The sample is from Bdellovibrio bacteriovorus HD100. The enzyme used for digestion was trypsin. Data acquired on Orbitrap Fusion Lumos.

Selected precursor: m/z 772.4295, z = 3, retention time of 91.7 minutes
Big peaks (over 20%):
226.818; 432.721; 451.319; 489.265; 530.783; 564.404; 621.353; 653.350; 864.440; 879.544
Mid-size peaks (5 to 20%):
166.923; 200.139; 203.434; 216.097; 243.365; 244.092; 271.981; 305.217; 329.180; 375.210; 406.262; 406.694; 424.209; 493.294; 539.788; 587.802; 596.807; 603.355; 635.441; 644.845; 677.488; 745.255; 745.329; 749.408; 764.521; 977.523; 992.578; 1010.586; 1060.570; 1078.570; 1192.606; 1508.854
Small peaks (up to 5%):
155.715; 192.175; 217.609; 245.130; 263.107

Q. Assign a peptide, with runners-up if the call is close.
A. [+304.2071]-TSQQDLTNLMDSLLK[+304.2071]
Confidence: secure

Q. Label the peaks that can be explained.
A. 216.097 [internal SQ], 244.092 [internal QD], 245.130 [internal LM], 329.180 [internal LTN], 406.262 [b_1+], 451.319 [y_1+], 493.294 [b_2+], 564.404 [y_2+], 621.353 [b_3+], 677.488 [y_3+], 749.408 [b_4+], 764.521 [y_4+], 864.440 [b_5+], 879.544 [y_5+], 977.523 [b_6+], 992.578 [y_6-H2O+], 1010.586 [y_6+], 1078.570 [b_7+], 1192.606 [b_8+]

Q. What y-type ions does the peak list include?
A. y1, y2, y3, y4, y5 and y6.